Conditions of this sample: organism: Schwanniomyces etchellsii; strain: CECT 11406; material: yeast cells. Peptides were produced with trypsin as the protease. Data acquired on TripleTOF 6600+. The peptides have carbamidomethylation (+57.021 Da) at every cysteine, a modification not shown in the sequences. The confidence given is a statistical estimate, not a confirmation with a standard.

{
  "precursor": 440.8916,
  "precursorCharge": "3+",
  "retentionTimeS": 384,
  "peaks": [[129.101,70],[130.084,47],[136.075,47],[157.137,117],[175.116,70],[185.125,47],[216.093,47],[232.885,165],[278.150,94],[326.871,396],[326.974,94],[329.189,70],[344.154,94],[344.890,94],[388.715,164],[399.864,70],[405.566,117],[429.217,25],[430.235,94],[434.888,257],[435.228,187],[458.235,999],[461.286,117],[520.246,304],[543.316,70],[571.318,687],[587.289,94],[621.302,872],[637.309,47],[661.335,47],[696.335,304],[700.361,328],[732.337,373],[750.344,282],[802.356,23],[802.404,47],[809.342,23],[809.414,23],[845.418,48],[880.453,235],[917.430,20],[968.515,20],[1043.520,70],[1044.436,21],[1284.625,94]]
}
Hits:
1) TRAELETNQMK (very high)
Modifications: none | Monoisotopic mass: 1319.6503 Da | Precursor error: +2.0 ppm | Share of listed intensity explained: 61% | Cleavages seen: 6 of 10 | Observed mass: 1319.653 Da
Peaks accounted for: 458.235 [b4], 621.302 [y5], 571.318 [b5], 732.337 [y6-H2O], 700.361 [b6], 520.246 [y4], 750.344 [y6], 434.888 [parent-H2O(3+)], 278.150 [y2], 344.154 [internal-TNQ], 129.101 [y1-H2O], 329.189 [b3], 1043.520 [b9], 845.418 [y7-H2O]